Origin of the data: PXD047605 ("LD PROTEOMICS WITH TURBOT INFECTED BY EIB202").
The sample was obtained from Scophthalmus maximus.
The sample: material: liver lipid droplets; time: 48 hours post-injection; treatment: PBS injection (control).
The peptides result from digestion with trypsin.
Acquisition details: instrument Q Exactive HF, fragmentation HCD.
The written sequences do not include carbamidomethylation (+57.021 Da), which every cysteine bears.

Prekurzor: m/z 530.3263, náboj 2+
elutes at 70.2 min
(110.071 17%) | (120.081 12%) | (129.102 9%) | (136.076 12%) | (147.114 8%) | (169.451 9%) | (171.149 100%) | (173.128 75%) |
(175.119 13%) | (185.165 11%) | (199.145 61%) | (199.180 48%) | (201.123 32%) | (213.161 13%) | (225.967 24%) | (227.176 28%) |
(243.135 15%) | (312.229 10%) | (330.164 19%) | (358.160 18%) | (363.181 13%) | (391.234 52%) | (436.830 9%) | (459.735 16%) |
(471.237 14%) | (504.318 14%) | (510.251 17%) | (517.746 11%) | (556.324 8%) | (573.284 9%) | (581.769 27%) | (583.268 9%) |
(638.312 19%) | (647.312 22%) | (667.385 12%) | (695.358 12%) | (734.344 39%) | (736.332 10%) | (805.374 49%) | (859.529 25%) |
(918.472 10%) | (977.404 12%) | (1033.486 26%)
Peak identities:
- y1 +K, 147.114
- y3 +PF, 391.234
- y4 +I, 504.318
- y7 +ELI, 859.529
- b2 +SL, 201.123
- b3 +E, 330.164
- y1-H2O, 129.102
- a2, 173.128
- imm. F, 120.081
Candidates, best first:
1) SLELIIPFK (very strong)
Mods: none; Elemental formula: C52H86N10O13; Precursor error: +0.4 ppm; Share of listed intensity explained: 25%; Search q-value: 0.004; Peptide ends: one end was not made by the enzyme; Order not shown by the fragments: S1-L2, P7-F8